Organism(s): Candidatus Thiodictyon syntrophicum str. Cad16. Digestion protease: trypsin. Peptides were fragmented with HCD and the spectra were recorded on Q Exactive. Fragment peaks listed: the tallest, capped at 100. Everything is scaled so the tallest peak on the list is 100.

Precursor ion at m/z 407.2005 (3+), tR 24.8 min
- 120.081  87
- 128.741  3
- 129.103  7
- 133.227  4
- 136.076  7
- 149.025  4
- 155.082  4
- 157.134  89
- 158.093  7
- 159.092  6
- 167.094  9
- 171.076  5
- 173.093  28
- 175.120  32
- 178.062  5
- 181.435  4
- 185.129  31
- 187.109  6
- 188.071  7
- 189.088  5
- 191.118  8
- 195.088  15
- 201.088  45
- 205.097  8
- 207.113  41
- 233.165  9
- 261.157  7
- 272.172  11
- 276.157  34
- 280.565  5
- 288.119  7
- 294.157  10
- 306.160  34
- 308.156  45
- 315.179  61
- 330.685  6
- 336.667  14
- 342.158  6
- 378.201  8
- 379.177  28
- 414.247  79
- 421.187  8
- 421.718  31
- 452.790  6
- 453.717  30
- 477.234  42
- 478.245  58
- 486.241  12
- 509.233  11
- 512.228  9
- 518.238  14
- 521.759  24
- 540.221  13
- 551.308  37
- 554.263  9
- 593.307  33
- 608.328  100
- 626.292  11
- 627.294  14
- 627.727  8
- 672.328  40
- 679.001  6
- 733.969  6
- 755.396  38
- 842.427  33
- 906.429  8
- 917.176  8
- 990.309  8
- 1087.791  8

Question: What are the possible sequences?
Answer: LAESFGHVGM[Oxidation]R
Estimated probability: 99%
Not ruled out: none found

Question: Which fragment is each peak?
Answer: immonium F = 120.081 | a_2 = 157.134 | y_1-NH3 = 158.093 | y_1 = 175.120 | b_2 = 185.129 | y_5-CH4SO^2 = 276.157 | AES internal = 288.119 | GHV internal = 294.157 | y_5^2 = 308.156 | y_3-CH4SO = 315.179 | y_6^2 = 336.667 | FGH internal = 342.158 | y_3 = 379.177 | y_4-CH4SO = 414.247 | y_8-CH4SO^2 = 421.718 | y_8^2 = 453.717 | y_4 = 478.245 | y_9-CH4SO^2 = 486.241 | y_9-H2O^2 = 509.233 | y_9^2 = 518.238 | y_5-CH4SO = 551.308 | y_6-CH4SO = 608.328 | y_6 = 672.328 | y_7-CH4SO = 755.396 | y_8-CH4SO = 842.427 | y_8 = 906.429